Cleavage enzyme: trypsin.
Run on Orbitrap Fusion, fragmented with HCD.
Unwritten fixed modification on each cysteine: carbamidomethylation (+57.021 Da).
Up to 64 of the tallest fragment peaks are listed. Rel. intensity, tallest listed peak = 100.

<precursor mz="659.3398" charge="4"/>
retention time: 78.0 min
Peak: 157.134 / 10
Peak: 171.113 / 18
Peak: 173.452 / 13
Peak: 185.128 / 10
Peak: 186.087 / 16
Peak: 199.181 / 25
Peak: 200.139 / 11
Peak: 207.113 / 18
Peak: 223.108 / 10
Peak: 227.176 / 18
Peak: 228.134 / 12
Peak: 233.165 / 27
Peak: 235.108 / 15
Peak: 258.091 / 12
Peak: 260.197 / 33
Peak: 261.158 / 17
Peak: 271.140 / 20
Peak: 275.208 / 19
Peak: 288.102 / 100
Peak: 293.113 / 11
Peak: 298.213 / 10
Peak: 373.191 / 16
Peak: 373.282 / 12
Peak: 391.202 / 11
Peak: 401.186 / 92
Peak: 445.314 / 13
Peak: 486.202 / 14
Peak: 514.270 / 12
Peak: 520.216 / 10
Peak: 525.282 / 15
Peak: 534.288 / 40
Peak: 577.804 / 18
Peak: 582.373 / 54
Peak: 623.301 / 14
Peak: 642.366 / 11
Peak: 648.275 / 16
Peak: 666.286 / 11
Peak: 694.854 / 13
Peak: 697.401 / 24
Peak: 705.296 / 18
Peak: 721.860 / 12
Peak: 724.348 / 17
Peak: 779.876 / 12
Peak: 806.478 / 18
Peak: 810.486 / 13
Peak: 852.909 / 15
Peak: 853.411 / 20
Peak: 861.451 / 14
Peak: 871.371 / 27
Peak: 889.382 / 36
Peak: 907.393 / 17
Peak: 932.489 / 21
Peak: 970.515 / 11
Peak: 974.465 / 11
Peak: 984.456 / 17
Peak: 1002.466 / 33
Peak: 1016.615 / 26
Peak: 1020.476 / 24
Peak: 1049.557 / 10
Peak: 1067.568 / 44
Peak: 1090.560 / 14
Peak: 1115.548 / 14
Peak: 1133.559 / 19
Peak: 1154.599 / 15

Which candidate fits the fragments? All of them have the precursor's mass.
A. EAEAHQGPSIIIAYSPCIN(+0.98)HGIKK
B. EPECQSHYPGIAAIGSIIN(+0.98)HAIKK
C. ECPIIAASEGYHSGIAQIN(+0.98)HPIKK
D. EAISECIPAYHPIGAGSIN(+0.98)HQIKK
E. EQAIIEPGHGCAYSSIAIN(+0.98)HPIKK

Choose A, EAEAHQGPSIIIAYSPCIN(+0.98)HGIKK. Matched fragment ions of the b and y series: 15 for A, 1 for B, 1 for C, 1 for D and 1 for E.

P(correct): 99%
Ion assignments: y2 +KK (275.208), y4 +GI (445.314), y5 +H (582.373), y6 +N(+0.98) (697.401), y7 +I (810.486), y8 +C (970.515), y9 +P (1067.568), y9²⁺ (534.288), y10 +S (1154.599), y10²⁺ (577.804), y12²⁺ +AY (694.854), b6 (666.286), b9 +GPS (907.393), b10 +I (1020.476), b11 +I (1133.559), b5-H2O (520.216), b6-H2O (648.275), b7-H2O (705.296), b9-H2O (889.382), b10-H2O (1002.466), b11-H2O (1115.548), int IIA (298.213), int PCIN(+0.98) (486.202)